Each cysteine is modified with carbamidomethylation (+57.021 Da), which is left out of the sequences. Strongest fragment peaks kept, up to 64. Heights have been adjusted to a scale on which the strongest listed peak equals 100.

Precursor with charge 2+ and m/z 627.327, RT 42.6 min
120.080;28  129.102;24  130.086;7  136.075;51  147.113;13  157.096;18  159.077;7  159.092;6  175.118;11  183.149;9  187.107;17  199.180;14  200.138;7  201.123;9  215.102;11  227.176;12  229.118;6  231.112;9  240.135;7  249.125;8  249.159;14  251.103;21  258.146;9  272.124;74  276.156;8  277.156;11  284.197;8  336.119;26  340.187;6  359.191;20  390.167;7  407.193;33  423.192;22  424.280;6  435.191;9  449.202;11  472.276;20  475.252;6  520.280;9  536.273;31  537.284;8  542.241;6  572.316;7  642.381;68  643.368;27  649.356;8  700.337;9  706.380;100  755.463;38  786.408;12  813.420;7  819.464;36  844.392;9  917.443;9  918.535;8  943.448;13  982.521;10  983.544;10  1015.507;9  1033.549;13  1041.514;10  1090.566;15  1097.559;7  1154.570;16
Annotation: 147.11 (y1), 276.16 (y2), 423.19 (y3), 536.27 (y4), 649.36 (y5), 706.38 (y6), 819.46 (y7), 982.52 (y8), 1097.56 (y9), 1154.57 (y10), 157.10 (b2), 272.12 (b3), 435.19 (b4), 130.09 (y1-NH3), 258.15 (y2-H2O), 359.19 (y3-CH4SO), 472.28 (y4-CH4SO), 642.38 (y6-CH4SO), 755.46 (y7-CH4SO), 918.54 (y8-CH4SO), 1033.55 (y9-CH4SO), 129.10 (a2), 407.19 (a4), 199.18 (IL-CO internal), 227.18 (IL internal), 249.16 (YL-CO internal), 277.16 (YL internal), 284.20 (LGI internal), 336.12 (GDY internal), 390.17 (LM[Oxidation]E internal), 449.20 (GDYL internal), 136.08 (Imm-Y)
Suggested sequence: VGDYLGILM[Oxidation]EK (99%)
Formula: C56H92N12O18S; Explained intensity: 69%; Bonds covered: 10 of 10; Source protein: eIF-2-alpha kinase activator GCN1 (GCN1, P33892); Neutral mass: 1252.639 Da; Stretches of unproven order: none

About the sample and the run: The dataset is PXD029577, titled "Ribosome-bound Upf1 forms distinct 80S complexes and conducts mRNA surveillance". The origin of the sample is Saccharomyces cerevisiae. The study asks when and how the nonsense-mediated mRNA decay factors Upf1, Upf2 and Upf3 associate with ribosomes in yeast. FLAG-tagged wild-type and mutant Upf proteins were immunopurified with their bound ribosomes, and the input and immunopurified ribosome fractions were analysed by mass spectrometry. Biological triplicates of each strain were measured in technical triplicate. The sample: method: Orbitrap Fusion Lumos, C-terminal FLAG tag dataset. The peptides result from digestion with trypsin.